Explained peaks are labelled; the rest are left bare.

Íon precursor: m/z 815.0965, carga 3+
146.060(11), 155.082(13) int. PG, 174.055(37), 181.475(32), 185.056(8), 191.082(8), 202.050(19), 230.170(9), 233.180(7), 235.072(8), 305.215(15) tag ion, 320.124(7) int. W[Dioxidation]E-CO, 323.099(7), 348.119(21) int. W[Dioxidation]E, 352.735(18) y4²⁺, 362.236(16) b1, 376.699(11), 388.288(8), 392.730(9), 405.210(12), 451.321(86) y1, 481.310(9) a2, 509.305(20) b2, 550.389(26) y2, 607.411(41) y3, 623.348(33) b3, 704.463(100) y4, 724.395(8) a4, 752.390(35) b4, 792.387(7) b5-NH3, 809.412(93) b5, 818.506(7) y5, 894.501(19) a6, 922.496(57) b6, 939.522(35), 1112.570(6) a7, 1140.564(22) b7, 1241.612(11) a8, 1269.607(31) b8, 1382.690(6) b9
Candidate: [TMTpro]-GFNEGLW[Dioxidation]EIENNPGVK[TMTpro]
P(correct): 90%
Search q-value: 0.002 | Observed mass: 2442.268 Da | Order taken from the database: E10-N11

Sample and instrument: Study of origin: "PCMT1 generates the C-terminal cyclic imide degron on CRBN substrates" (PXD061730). Organisms in this study: Homo sapiens and Mus musculus. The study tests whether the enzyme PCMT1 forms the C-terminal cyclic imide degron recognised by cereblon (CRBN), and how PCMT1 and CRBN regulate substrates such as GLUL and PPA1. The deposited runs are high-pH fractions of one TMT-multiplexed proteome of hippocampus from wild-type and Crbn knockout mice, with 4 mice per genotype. Enzymatic digestion was performed using trypsin. Tandem mass spectra were obtained on Orbitrap Eclipse by means of HCD fragmentation.